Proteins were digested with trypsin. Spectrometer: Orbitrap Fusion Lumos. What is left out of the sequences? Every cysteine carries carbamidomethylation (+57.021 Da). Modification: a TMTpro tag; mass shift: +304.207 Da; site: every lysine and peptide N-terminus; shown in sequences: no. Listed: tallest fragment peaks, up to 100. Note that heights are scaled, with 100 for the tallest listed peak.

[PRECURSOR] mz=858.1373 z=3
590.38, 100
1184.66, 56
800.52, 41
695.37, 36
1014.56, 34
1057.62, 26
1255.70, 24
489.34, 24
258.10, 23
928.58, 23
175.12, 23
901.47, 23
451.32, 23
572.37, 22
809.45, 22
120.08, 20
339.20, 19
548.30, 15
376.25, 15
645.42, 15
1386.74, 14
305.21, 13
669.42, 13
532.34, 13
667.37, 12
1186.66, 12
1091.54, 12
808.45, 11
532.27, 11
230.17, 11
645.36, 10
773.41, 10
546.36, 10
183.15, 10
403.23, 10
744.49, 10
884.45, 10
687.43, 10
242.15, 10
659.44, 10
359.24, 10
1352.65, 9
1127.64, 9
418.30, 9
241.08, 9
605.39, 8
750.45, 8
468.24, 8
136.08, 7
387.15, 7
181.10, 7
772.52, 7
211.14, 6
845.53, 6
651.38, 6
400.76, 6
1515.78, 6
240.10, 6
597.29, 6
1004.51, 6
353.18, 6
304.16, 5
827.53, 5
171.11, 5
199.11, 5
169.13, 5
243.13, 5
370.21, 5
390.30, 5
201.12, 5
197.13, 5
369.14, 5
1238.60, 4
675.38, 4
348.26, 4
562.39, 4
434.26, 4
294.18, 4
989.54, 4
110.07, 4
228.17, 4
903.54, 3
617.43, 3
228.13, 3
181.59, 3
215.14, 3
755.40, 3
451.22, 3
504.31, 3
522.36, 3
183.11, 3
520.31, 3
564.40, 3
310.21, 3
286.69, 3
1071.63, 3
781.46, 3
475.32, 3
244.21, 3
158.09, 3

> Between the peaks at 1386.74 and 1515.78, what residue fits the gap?
The spacing comes out at 129.04. That corresponds to glutamate (E), residue mass 129.04.

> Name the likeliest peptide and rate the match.
ALTPLQEEMAGLLQQIEVER
Assignment confidence: very strong

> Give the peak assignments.
175.12: y1+ | 304.16: y2+ | 403.23: y3+ | 532.27: y4+ | 645.36: y5+ | 773.41: y6+ | 901.47: y7+ | 1014.56: y8+ | 1127.64: y9+ | 1184.66: y10+ | 1255.70: y11+ | 1386.74: y12+ | 1515.78: y13+ | 376.25: b1+ | 489.34: b2+ | 590.38: b3+ | 687.43: b4+ | 800.52: b5+ | 928.58: b6+ | 1057.62: b7+ | 1186.66: b8+ | 158.09: y1-NH3+ | 755.40: y6-H2O+ | 884.45: y7-NH3+ | 572.37: b3-H2O+ | 669.42: b4-H2O+ | 348.26: a1+ | 562.39: a3+ | 659.44: a4+ | 772.52: a5+ | 171.11: int. GL | 181.10: int. TP-H2O | 183.15: int. PL-CO | 197.13: int. LT-H2O | 199.11: int. TP | 211.14: int. PL | 215.14: int. LT | 242.15: int. LQ | 243.13: int. IE | 339.20: int. PLQ | 369.14: int. QEE-H2O | 370.21: int. LQQ | 387.15: int. QEE | 468.24: int. PLQE | 597.29: int. PLQEE | 305.21: tag ion

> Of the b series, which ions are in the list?
b1, b2, b3, b4, b5, b6, b7 and b8.